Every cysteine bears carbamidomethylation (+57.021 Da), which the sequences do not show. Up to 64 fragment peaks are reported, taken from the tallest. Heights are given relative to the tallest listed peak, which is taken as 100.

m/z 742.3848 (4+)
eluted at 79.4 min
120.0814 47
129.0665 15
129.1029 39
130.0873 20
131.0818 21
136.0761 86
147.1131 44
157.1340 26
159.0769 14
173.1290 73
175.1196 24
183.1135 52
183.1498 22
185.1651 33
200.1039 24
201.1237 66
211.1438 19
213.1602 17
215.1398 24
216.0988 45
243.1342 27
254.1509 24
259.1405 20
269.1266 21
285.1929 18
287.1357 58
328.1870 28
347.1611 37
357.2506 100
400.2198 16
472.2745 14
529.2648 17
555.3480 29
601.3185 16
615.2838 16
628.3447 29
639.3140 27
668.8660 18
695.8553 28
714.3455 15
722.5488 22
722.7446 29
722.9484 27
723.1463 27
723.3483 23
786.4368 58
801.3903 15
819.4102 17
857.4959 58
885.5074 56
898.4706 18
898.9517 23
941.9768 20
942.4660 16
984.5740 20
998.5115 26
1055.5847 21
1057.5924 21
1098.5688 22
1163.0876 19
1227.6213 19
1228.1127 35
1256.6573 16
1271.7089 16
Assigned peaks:
| m/z | ion |
|---|---|
| 147.11 | y1 |
| 357.25 | y3 |
| 472.27 | y4 |
| 601.32 | y5 |
| 786.44 | y7 |
| 885.51 | y8 |
| 984.57 | y9 |
| 941.98 | y18++ |
| 998.51 | y19++ |
| 1098.57 | y21++ |
| 1163.09 | y22++ |
| 1227.62 | y23++ |
| 201.12 | b2 |
| 400.22 | b5 |
| 129.10 | y1-H2O |
| 130.09 | y1-NH3 |
| 183.11 | b2-H2O |
| 254.15 | b3-H2O |
| 173.13 | a2 |
| 200.10 | internal-AGA |
| 216.10 | internal-SAG |
| 285.19 | internal-VGK |
| 287.14 | internal-SAGA |
| 1228.11 | y23++ isotope |
Proposed peptide: ISAGAIEESILSHGTVADCAVVGKEDPLK
Confidence: firm, 99%
Alternative assignments: nothing close
Modified residues: only the fixed ones | Chemical formula: C127H212N34O45S | Monoisotopic mass: 2965.5067 Da | Precursor mass error: +1.2 ppm | Bond coverage: 14 of 28 | Species: Homo sapiens | Precursor neutral mass: 2965.510 Da | Order not shown by the fragments: I1-S2, A3-A5, S9-I10, S12-A20, G23-K24, P27-L28

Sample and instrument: Derived from Homo sapiens. The digest was prepared with trypsin. Fragmentation was carried out by HCD.